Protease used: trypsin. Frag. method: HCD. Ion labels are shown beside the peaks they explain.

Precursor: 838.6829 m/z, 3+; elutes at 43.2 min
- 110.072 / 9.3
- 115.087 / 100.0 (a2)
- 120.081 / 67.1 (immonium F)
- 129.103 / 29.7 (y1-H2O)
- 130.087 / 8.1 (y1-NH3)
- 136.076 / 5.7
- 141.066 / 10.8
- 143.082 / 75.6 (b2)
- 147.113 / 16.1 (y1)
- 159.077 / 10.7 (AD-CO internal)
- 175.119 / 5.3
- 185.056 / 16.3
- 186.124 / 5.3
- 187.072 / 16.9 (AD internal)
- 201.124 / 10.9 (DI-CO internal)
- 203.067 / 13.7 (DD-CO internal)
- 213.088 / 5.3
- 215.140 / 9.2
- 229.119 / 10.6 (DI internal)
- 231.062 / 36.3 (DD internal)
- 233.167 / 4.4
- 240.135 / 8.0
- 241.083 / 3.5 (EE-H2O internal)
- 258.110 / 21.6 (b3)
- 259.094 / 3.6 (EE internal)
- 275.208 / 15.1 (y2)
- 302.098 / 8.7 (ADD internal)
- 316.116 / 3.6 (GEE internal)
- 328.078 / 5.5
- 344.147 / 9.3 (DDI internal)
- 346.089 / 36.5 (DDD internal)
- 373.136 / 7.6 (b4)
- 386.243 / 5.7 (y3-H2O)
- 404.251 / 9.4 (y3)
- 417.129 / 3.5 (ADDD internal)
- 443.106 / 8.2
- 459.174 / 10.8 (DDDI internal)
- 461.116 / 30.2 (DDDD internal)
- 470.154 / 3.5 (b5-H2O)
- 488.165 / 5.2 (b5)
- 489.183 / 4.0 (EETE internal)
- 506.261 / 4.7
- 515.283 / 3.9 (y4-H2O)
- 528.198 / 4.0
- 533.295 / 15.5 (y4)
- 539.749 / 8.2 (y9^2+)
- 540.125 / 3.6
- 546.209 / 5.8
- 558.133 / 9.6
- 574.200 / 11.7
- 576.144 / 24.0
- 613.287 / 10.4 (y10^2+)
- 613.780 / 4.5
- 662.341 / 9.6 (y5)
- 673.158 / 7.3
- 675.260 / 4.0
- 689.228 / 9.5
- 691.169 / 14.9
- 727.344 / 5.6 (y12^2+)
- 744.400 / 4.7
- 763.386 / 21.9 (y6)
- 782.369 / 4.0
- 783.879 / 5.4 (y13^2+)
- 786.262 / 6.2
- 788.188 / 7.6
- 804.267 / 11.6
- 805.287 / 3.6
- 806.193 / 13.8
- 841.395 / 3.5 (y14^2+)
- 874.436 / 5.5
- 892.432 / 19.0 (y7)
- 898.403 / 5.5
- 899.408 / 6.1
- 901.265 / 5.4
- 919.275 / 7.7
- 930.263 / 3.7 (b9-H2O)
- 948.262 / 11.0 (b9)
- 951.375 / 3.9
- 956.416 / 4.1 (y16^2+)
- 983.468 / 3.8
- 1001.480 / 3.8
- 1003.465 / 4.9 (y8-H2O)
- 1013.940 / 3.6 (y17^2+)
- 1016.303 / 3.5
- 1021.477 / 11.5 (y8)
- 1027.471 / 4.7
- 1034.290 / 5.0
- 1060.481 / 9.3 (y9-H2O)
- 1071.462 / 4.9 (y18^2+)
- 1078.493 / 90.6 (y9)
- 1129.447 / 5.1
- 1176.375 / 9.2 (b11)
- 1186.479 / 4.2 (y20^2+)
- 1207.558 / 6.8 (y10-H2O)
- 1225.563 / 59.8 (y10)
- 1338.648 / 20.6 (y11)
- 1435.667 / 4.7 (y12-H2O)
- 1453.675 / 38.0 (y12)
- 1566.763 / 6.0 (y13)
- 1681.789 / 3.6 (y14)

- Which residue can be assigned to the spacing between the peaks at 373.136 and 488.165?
  Spacing 115.029 -> aspartate (D), residue mass 115.027.

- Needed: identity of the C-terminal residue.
  Lysine, i.e. K.

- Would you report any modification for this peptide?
  Nope.

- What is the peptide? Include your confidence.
  1) AADDDDDDDIDLFGEETEEEKK	90%

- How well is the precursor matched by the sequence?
  Against the calculated m/z of 838.6769, the error is +7.1 ppm.

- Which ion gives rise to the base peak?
  The signal at m/z 115.087 is annotated a2: the first 2 residues (AA), charge 1+, minus CO.

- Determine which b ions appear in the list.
  b2, b3, b4, b5, b9 and b11.

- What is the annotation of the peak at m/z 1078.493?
  m/z 1078.493 is y9: the last 9 residues (GEETEEEKK), charge 1+.